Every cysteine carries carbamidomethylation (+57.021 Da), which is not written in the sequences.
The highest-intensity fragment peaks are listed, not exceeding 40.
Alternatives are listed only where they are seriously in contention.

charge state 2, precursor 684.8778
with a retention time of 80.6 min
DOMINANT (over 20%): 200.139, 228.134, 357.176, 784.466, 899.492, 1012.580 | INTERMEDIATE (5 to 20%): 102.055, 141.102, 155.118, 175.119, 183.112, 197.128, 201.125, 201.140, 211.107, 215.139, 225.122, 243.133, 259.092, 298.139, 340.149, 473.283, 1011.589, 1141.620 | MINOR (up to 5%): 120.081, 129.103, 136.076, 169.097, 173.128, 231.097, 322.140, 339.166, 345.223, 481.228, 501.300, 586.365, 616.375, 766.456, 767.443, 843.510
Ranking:
1. EEVPAGGIITGIGR (90%)
Mods: none
Elemental formula: C59H101N17O20
Monoisotopic mass: 1367.7409 Da
Precursor mass error: +0.1 ppm
Explained intensity: 12%
Cleavages seen: 6 of 13
Source protein: Methylcrotonoyl-CoA carboxylase beta chain, mitochondrial (mccc2, Q6NWI5)
Position in protein: 115-128
Organism: Danio rerio
Residues the ladder does not order: P4-A5, G6-I8, I9-G11, I12-G13
Labelled peaks: 102.055 a1, 175.119 y1, 231.097 a2, 259.092 b2, 340.149 b3-H2O, 345.223 y3, 616.375 y6, 843.510 y9, 1011.589 y11

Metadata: The sample derives from Danio rerio. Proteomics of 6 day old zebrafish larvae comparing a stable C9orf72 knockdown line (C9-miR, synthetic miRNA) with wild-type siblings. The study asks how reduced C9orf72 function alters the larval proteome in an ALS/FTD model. Sample conditions: material: whole larvae; time: 6 days post fertilization. The peptides come from proteins digested with trypsin. Data were collected on Q Exactive.